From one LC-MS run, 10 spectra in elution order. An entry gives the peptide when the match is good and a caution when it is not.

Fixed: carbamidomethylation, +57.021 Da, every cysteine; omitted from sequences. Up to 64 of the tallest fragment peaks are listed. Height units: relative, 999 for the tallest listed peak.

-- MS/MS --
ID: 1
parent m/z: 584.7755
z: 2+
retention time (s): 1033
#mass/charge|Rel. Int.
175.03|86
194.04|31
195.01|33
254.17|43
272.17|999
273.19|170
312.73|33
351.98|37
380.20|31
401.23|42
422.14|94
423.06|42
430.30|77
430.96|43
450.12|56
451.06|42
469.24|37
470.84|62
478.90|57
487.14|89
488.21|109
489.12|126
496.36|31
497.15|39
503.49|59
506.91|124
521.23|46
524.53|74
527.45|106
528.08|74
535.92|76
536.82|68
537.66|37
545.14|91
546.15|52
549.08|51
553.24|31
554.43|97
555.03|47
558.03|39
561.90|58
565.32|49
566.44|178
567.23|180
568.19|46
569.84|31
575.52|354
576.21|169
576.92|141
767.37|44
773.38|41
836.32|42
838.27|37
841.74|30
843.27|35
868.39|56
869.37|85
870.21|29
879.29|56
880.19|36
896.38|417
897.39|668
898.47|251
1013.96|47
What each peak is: 272.17 = y2, 897.39 = b8, 575.52 = p-H2O++, 898.47 = b8 isotope, 488.21 = y8++, 175.03 = y1, 869.37 = a8, 879.29 = b8-H2O, 254.17 = y2-H2O, 401.23 = y3, 773.38 = y6, 880.19 = b8-H2O isotope, 195.01 = b2
Proposed sequence: HGNSSQ(+0.98)REPR
Probability: 85%
Elemental formula: C45H73N19O18 | Backbone bonds with an ion: 5 of 9 | From protein: Keratin, type I cytoskeletal 10 (Krt10, P02535) | Observed mass: 1167.536 Da | Order not shown by the fragments: H1-G2, N3-S4, S5-R7

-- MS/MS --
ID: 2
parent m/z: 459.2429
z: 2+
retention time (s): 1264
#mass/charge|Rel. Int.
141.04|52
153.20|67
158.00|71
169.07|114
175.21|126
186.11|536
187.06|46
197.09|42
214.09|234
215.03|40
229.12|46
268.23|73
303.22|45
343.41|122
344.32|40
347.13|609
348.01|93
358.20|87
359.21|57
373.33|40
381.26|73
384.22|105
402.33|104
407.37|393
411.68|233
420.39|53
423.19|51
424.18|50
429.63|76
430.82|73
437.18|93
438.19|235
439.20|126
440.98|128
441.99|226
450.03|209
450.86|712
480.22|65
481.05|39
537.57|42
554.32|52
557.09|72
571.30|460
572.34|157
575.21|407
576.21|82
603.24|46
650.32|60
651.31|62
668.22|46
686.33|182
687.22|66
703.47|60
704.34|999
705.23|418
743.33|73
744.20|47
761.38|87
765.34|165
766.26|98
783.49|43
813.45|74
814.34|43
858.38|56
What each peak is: 704.34 = y6, 186.11 = a2, 705.23 = y6 isotope, 575.21 = y5, 438.19 = y4, 214.09 = b2, 450.03 = p-H2O++, 686.33 = y6-H2O, 765.34 = b7, 402.33 = y7++, 766.26 = b7 isotope, 576.21 = y5 isotope, 268.23 = y2, 381.26 = y3, 153.20 = y1, 480.22 = b4, 650.32 = b6, 197.09 = b2-NH3
Proposed sequence: NVEHGLDK(+6.02)
Probability: 99%
Elemental formula: C32[13C]6H62N12O14 | Backbone bonds with an ion: 7 of 7 | From protein: Suprabasin (Sbsn, Q8CIT9) | Observed mass: 916.471 Da | Order not shown by the fragments: none

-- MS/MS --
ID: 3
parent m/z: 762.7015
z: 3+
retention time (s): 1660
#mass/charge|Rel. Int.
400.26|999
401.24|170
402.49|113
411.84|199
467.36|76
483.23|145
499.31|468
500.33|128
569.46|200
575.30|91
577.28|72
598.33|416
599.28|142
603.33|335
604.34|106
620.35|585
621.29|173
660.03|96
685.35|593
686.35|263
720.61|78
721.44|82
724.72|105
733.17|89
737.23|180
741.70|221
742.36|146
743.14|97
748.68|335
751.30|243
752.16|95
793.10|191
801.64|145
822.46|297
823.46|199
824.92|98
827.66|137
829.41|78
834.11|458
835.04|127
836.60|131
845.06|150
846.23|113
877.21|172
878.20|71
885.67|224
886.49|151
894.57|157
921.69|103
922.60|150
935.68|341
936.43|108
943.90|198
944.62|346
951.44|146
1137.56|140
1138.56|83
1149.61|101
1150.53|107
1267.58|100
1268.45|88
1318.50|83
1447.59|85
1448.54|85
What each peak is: 400.26 = y3, 685.35 = y6, 620.35 = b5, 499.31 = y4, 834.11 = y15++, 598.33 = y5, 603.33 = b5-NH3, 822.46 = y7, 686.35 = y6 isotope, 569.46 = y10++, 411.84 = y7++, 823.46 = y7 isotope, 943.90 = b17++, 621.29 = b5 isotope, 401.24 = y3 isotope, 894.57 = b16++, 845.06 = b15++, 951.44 = y8, 801.64 = b14++, 483.23 = b4, 599.28 = y5 isotope, 1137.56 = y10, 500.33 = y4 isotope, 604.34 = b5-NH3 isotope, 1149.61 = b10, 824.92 = y15-H2O++, 575.30 = b10++, 733.17 = b13++, 1138.56 = y10 isotope, 829.41 = b7-NH3, 720.61 = y13++, 467.36 = b8++
Proposed sequence: (+43.01)-RSPVHPESSEGEEHSVVPQR
Probability: 75%
Observed mass: 2285.083 Da

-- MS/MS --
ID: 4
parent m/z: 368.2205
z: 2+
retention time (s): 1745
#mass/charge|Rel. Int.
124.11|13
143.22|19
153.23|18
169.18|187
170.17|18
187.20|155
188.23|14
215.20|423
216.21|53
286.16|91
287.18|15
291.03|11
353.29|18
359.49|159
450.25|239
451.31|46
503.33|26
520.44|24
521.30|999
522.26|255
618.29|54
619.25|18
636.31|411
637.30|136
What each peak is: 521.30 = y5, 215.20 = b2, 636.31 = y6, 522.26 = y5 isotope, 450.25 = y4, 359.49 = p-H2O++, 187.20 = a2, 637.30 = y6 isotope, 286.16 = b3, 618.29 = y6-H2O, 451.31 = y4 isotope, 503.33 = y5-H2O, 619.25 = y6-H2O isotope, 353.29 = y3
Proposed sequence: VDAPSLK(+6.02)
Probability: 99%
Elemental formula: C26[13C]6H56N8O11 | Backbone bonds with an ion: 4 of 6 | From protein: Decorin (Dcn, P28654) | Observed mass: 734.426 Da | Order not shown by the fragments: S5-K7

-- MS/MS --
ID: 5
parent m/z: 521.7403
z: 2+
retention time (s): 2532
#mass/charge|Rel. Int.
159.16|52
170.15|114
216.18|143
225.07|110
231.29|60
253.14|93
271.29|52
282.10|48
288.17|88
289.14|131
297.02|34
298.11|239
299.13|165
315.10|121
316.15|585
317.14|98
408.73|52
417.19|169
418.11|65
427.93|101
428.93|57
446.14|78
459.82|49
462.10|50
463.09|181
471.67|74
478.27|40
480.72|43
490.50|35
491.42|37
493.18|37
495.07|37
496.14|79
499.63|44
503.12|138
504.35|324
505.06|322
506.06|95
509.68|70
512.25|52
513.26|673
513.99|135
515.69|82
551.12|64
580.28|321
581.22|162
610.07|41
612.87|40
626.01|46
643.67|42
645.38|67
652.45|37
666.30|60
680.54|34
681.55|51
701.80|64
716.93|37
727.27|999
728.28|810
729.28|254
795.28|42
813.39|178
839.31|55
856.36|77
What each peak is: 727.27 = y5, 316.15 = b2, 580.28 = y4, 298.11 = b2-H2O, 463.09 = b3, 417.19 = y3, 581.22 = y4 isotope, 289.14 = y2, 288.17 = a2, 446.14 = b3-NH3, 856.36 = y6, 418.11 = y3 isotope, 839.31 = y6-NH3
Proposed sequence: WQ(+0.98)FYQNR
Probability: 90%
Elemental formula: C49H63N13O13 | Backbone bonds with an ion: 5 of 6 | Observed mass: 1041.466 Da | Order not shown by the fragments: N6-R7

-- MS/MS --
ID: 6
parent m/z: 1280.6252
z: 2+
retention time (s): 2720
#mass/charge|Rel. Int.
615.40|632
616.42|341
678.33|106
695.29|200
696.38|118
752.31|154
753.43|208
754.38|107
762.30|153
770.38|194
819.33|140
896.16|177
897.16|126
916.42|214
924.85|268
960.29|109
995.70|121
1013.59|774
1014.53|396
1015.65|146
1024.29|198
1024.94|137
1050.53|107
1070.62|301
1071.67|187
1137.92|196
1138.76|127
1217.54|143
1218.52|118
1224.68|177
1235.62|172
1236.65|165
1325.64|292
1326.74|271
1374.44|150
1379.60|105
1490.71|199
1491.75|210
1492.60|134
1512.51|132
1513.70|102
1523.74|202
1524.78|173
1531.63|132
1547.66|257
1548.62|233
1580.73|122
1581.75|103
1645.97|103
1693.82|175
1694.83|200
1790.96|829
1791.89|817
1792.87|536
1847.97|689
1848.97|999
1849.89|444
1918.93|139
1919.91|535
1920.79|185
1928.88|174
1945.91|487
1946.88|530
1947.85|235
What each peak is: 1790.96 = y20, 1791.89 = y20 isotope, 1013.59 = y11, 1847.97 = y21, 615.40 = y7, 1946.88 = b23 isotope, 1945.91 = b23, 1014.53 = y11 isotope, 616.42 = y7 isotope, 1070.62 = y12, 1325.64 = y15, 1326.74 = y15 isotope, 1547.66 = b19, 1548.62 = b19 isotope, 916.42 = y10, 1491.75 = b18 isotope, 753.43 = b10-NH3 or y17-H2O++, 1523.74 = y17, 1694.83 = y19 isotope, 695.29 = b9-H2O, 1490.71 = b18, 1024.29 = y24++, 770.38 = b10, 1071.67 = y12 isotope, 896.16 = y20++, 1693.82 = y19, 1928.88 = b23-NH3, 1524.78 = y17 isotope, 1235.62 = b15, 1236.65 = b15 isotope, 752.31 = b10-H2O, 762.30 = y8 or y17++, 1217.54 = b15-H2O, 819.33 = y9, 1918.93 = y22, 1580.73 = y18, 960.29 = y22++, 1581.75 = y18 isotope
Proposed sequence: GNDGAVGAAGPP(+15.99)GPTGPTGPPGFP(+15.99)GAVGAK
Probability: 70%
Observed mass: 2559.236 Da

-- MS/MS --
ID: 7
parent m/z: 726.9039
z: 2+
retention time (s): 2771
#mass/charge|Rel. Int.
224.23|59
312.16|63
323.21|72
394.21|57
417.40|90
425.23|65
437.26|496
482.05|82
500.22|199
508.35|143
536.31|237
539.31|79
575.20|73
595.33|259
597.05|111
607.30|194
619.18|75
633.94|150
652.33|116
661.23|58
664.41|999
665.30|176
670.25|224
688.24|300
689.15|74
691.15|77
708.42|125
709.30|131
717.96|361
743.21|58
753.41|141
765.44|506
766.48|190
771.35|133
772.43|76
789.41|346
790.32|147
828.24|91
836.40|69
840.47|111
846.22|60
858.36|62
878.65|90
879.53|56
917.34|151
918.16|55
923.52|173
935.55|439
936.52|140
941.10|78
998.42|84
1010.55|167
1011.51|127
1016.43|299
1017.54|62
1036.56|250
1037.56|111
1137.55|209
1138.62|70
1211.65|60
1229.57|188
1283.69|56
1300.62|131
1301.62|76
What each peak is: 664.41 = y7, 765.44 = y8, 437.26 = y4, 935.55 = y10, 717.96 = p-H2O++, 789.41 = b8, 688.24 = b7, 1016.43 = b11, 1036.56 = y11, 536.31 = y5, 670.25 = b7-H2O, 1137.55 = y12, 500.22 = b5-H2O, 607.30 = y6, 766.48 = y8 isotope, 1229.57 = b13, 665.30 = y7 isotope, 917.34 = b10, 790.32 = b8 isotope, 936.52 = y10 isotope, 771.35 = b8-H2O, 1300.62 = b14, 1037.56 = y11 isotope, 998.42 = b11-H2O, 1301.62 = b14 isotope, 772.43 = b8-H2O isotope, 689.15 = b7 isotope, 575.20 = b6, 323.21 = y3, 1138.62 = y12 isotope, 1017.54 = b11 isotope, 1211.65 = b13-H2O, 224.23 = y2, 1283.69 = b14-NH3, 918.16 = b10 isotope
Proposed sequence: DTVTTGLTGAVNVAK(+6.02)
Probability: 99%
Elemental formula: C55[13C]6H107N17O23 | Backbone bonds with an ion: 12 of 14 | From protein: Perilipin-4 (Plin4, O88492) | Observed mass: 1451.793 Da | Order not shown by the fragments: D1-V3

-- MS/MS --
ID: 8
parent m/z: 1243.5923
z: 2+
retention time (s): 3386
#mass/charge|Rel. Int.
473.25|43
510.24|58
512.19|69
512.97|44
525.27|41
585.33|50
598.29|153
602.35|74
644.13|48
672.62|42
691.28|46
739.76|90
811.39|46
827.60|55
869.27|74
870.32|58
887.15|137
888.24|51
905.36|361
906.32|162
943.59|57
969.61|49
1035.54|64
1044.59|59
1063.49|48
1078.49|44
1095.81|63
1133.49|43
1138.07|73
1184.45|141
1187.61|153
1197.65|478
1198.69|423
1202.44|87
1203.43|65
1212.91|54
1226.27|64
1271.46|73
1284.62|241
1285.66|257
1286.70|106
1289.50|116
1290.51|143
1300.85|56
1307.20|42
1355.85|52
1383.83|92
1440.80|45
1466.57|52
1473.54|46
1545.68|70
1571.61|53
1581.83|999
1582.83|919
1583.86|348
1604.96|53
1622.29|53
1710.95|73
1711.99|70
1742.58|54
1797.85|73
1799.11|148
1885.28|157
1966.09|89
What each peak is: 1581.83 = y15, 1582.83 = y15 isotope, 1197.65 = y11, 1198.69 = y11 isotope, 905.36 = b8, 1284.62 = y12, 906.32 = b8 isotope, 1184.45 = b11-H2O, 1289.50 = b12, 1966.09 = y19-H2O, 1202.44 = b11, 602.35 = b5, 1797.85 = y17, 1271.46 = b12-H2O, 1710.95 = y16, 1711.99 = y16 isotope, 1203.43 = b11 isotope, 827.60 = y7, 1742.58 = b17-H2O, 1355.85 = y13, 1473.54 = b14
Proposed sequence: EEEDVSSEPEASPSADTTILFVK(+6.02)
Probability: 90%
Elemental formula: C100[13C]6H166N24O44 | Backbone bonds with an ion: 9 of 22 | From protein: Translocon-associated protein subunit alpha (Ssr1, Q9CY50) | Observed mass: 2485.170 Da | Order not shown by the fragments: E1-V5, P9-E10, P13-S14, A15-D16, T17-K23

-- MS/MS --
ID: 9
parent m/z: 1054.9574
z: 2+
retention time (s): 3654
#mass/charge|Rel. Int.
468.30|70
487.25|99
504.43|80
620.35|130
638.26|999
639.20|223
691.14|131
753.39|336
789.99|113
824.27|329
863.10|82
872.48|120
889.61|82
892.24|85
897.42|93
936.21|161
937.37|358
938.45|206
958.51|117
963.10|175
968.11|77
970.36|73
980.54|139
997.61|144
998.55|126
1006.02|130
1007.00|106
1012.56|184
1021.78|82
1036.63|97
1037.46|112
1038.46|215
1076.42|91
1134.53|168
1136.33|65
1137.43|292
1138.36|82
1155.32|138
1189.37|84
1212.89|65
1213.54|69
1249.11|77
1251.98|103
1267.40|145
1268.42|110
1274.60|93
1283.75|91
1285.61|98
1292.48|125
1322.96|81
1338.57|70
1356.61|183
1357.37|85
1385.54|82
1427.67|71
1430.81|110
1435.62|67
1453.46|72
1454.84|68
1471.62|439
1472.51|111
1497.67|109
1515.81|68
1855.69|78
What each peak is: 638.26 = y6, 1471.62 = b13, 937.37 = y9, 753.39 = y7, 824.27 = y8, 1137.43 = y11, 639.20 = y6 isotope, 938.45 = y9 isotope, 1356.61 = b12, 1267.40 = b11-H2O, 1155.32 = b10-NH3, 620.35 = y6-H2O, 1472.51 = b13 isotope, 1497.67 = y14, 1285.61 = b11, 1138.36 = y11 isotope, 1855.69 = b17, 1453.46 = b13-H2O, 1338.57 = b12-H2O
Proposed sequence: GYFDEDMNSILADPGDDTK(+6.02)
Probability: 90%
Elemental formula: C83[13C]6H131N21O36S | Backbone bonds with an ion: 7 of 18 | From protein: Epiplakin (Eppk1, Q8R0W0) | Observed mass: 2107.900 Da | Order not shown by the fragments: G1-E5, D6-N8, S9-I10, P14-D17, T18-K19

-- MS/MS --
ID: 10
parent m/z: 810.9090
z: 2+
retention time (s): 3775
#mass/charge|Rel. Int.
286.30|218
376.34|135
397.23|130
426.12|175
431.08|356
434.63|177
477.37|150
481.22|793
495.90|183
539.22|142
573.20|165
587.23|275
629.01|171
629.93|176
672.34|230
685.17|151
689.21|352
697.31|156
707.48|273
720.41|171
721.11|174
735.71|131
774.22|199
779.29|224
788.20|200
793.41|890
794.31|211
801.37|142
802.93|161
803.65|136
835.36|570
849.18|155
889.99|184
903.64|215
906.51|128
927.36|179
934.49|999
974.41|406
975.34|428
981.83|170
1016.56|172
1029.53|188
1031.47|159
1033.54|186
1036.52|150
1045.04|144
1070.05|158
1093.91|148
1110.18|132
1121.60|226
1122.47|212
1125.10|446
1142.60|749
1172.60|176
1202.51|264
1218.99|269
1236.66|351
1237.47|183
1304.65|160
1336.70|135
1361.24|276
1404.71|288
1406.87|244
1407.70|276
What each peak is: 974.41 = y8, 431.08 = y3, 1236.66 = y10, 1406.87 = y12, 1121.60 = y9, 286.30 = b3, 774.22 = y6, 1237.47 = y10 isotope, 1172.60 = b11-H2O
Proposed sequence: TIAVDFSLDDIYDK(+6.02)
Probability: 80%
Observed mass: 1619.803 Da

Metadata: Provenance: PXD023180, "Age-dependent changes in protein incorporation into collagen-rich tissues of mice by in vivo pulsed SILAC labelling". The sample was sourced from Mus musculus. The sample: treatment: pulsed SILAC heavy lysine diet. Proteolysis was carried out with trypsin. Ions fragmented via CID. Expect fragment mass errors of up to 0.5 m/z.